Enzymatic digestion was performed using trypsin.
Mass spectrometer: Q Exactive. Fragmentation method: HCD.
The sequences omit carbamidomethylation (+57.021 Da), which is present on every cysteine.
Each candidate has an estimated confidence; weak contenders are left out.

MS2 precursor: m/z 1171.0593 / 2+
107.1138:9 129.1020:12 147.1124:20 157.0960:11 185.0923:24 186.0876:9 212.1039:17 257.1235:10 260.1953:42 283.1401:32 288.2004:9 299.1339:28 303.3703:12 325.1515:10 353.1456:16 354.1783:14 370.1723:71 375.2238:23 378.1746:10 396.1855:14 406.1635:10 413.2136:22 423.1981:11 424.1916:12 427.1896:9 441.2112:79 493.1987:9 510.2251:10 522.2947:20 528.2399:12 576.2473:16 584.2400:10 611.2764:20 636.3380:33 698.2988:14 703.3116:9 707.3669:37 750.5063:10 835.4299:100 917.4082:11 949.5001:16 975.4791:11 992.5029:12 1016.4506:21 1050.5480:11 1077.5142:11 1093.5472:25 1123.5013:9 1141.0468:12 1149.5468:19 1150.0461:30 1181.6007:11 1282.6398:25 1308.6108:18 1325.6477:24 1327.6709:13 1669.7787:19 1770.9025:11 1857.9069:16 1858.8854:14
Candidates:
* SPNAASTSSNVTMTR[Deamidated]GAANFDIK (90%)
Mods: citrullination on R15
Elemental formula: C96H157N29O37S
Precursor error: +1.0 ppm
Share of listed intensity explained: 69%
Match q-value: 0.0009
Measured neutral mass: 2340.104 Da
Identified fragments: y1-H2O+ (129.1020), y1+ (147.1124), a2+ (157.0960), b2+ (185.0923), internal-NA (186.0876), internal-PN (212.1039), internal-NAA (257.1235), y2+ (260.1953), internal-PNA (283.1401), b3+ (299.1339), b4-NH3+ (353.1456), internal-PNAA (354.1783), b4+ (370.1723), y3+ (375.2238), a5+ (413.2136), b5-H2O+ (423.1981), b5+ (441.2112), b6-H2O+ (510.2251), y4+ (522.2947), b6+ (528.2399), b7-H2O+ (611.2764), y5+ (636.3380), b8-H2O+ (698.2988), y6+ (707.3669), y8+ (835.4299), b10+ (917.4082), y9-NH3+ (975.4791), y9+ (992.5029), b11+ (1016.4506), y10+ (1093.5472), y12-NH3+ (1308.6108), y12+ (1325.6477)